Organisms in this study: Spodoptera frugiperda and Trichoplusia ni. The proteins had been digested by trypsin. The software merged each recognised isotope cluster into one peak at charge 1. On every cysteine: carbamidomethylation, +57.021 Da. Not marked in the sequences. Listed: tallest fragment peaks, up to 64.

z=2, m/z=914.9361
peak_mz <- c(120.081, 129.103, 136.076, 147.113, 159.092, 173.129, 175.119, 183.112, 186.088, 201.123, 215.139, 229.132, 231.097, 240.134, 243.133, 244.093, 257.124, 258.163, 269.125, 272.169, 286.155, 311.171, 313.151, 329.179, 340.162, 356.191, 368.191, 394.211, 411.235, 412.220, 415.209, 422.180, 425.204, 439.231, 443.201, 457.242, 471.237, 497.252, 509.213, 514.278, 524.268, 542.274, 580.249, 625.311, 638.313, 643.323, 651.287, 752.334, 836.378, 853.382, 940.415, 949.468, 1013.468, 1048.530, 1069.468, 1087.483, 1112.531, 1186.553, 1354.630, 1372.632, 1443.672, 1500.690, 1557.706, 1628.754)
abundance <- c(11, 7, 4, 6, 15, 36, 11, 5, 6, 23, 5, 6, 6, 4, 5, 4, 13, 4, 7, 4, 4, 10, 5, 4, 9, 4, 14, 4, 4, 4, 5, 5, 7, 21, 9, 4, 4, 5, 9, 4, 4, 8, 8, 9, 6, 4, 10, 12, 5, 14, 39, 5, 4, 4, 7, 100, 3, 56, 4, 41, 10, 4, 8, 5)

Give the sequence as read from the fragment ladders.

Charge 2+ and m/z 914.9361 put the neutral mass of the precursor at 1827.858 Da.

Reading from the C-terminal end, the y series starts at water plus a proton (19.018):
y1 175.119: +156.101 = R
y3 422.180: +247.061 = a mass that would fit C(+57.02) + S
y4 509.213: +87.033 = S
y5 580.249: +71.036 = A
y6 651.287: +71.038 = A
y7 752.334: +101.047 = T
y8 853.382: +101.048 = T
y9 940.415: +87.033 = S
y10 1087.483: +147.068 = F
y11 1186.553: +99.070 = V
y12 1372.632: +186.079 = W
y13 1443.672: +71.040 = A
y14 1500.690: +57.018 = G
y15 1557.706: +57.016 = G
y16 1628.754: +71.048 = A
How far from the last y ion to MH+? 200.11 = a mass that would fit L/I + S, or T + V

b ladder, read from the N-terminal end, beginning with a proton (1.007):
b2 201.123: +200.116 = a mass that would fit L/I + S, or T + V
b? 329.179: +128.056 = a mass that would fit Q, or A + G
b? 457.242: +128.063 = a mass that would fit Q, or A + G
b? 643.323: +186.081 = W

Together the steps give {200.116}AGGAWVFSTTAAS{247.061}R, with each open stretch written as its mass.

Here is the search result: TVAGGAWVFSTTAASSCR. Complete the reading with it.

TV weighs 200.116, for the gap of 200.116.
SC[Carbamidomethyl] weighs 247.063, for the gap of 247.061.
The whole peptide comes to 1827.857 Da, against 1827.858 measured.

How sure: confident
Peak identities: {"120.081": "imm F", "159.092": "imm W", "173.129": "a2", "175.119": "y1", "183.112": "b2-H2O", "186.088": "int(AGG)", "201.123": "b2", "257.124": "int(AGGA)", "286.155": "int(WV)", "311.171": "b4-H2O", "329.179": "b4", "368.191": "b5-H2O", "422.180": "y3", "439.231": "b6-H2O", "457.242": "b6", "509.213": "y4", "580.249": "y5", "625.311": "b7-H2O", "643.323": "b7", "651.287": "y6", "752.334": "y7", "853.382": "y8", "940.415": "y9", "1069.468": "y10-H2O", "1087.483": "y10", "1186.553": "y11", "1354.630": "y12-H2O", "1372.632": "y12", "1443.672": "y13", "1500.690": "y14", "1557.706": "y15", "1628.754": "y16"}